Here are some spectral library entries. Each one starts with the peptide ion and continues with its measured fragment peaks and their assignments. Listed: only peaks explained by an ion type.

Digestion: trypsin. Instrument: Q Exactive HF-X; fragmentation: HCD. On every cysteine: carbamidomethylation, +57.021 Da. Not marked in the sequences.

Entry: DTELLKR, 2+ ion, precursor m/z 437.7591
102.057 | 18% <imm(E)>,
175.121 | 47% <y1>,
189.090 | 78% <a2>,
199.074 | 38% <b2-H2O>,
199.183 | 47% <internal LL-CO>,
203.105 | 9% <internal TE-CO>,
213.090 | 3% <internal TE-H2O>,
217.085 | 40% <b2>,
227.178 | 8% <internal LL>,
231.100 | 11% <internal TE>,
265.198 | 8% <y4^2>,
286.190 | 4% <y2-NH3>,
303.218 | 27% <y2>,
320.715 | 33% <y5-H2O^2>,
328.118 | 42% <b3-H2O>,
329.720 | 21% <y5^2>,
346.129 | 24% <b3>,
371.239 | 5% <y6-H2O^2>,
371.734 | 3% <y6-NH3^2>,
380.245 | 61% <y6^2>,
399.280 | 3% <y3-NH3>,
416.303 | 69% <y3>,
428.754 | 31% <precursor-H2O^2>,
459.215 | 8% <b4>,
512.367 | 3% <y4-NH3>,
529.389 | 97% <y4>,
640.423 | 13% <y5-H2O>,
658.434 | 100% <y5>,
759.477 | 4% <y6>
Confidence: secure

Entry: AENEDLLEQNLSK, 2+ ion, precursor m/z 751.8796
102.057 | 29% <imm(E)>,
129.104 | 16% <y1-H2O>,
130.088 | 14% <y1-NH3>,
147.115 | 33% <y1>,
173.094 | 57% <a2>,
201.090 | 99% <b2>,
234.148 | 43% <y2>,
315.134 | 30% <b3>,
347.233 | 14% <y3>,
359.124 | 35% <internal NED>,
461.278 | 31% <y4>,
542.178 | 13% <b5-NH3>,
559.206 | 18% <b5>,
589.335 | 35% <y5>,
644.298 | 8% <a6>,
655.262 | 12% <b6-NH3>,
672.292 | 15% <b6>,
700.374 | 12% <y6-H2O>,
718.383 | 91% <y6>,
831.468 | 100% <y7>,
944.553 | 48% <y8>,
1059.582 | 66% <y9>,
1188.624 | 22% <y10>,
1302.672 | 25% <y11>
Confidence: secure

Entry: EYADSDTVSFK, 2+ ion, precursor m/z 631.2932
120.083 | 12% <imm(F)>,
129.104 | 100% <y1-H2O>,
130.088 | 17% <y1-NH3>,
136.077 | 29% <imm(Y)>,
147.115 | 42% <y1>,
265.122 | 59% <a2>,
275.106 | 17% <b2-H2O>,
293.117 | 13% <b2>,
294.184 | 8% <y2>,
346.144 | 11% <b3-H2O>,
381.219 | 34% <y3>,
480.287 | 8% <y4>,
581.338 | 13% <y5>,
696.365 | 12% <y6>,
783.400 | 36% <y7>,
880.410 | 8% <y8-H2O>,
898.426 | 36% <y8>,
969.464 | 41% <y9>
Confidence: secure

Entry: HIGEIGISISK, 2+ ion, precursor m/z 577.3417
110.073 | 34% <imm(H)>,
129.104 | 100% <y1-H2O>,
130.088 | 7% <y1-NH3>,
147.115 | 13% <y1>,
223.158 | 43% <a2>,
234.148 | 13% <y2>,
251.154 | 30% <b2>,
258.147 | 5% <internal GIS>,
404.224 | 5% <b8^2>,
434.266 | 8% <y4>,
604.376 | 4% <y6>,
607.330 | 4% <b6>,
720.413 | 4% <b7>,
789.437 | 5% <b8-H2O>,
807.446 | 6% <b8>,
903.527 | 32% <y9>,
1016.612 | 8% <y10>
Confidence: secure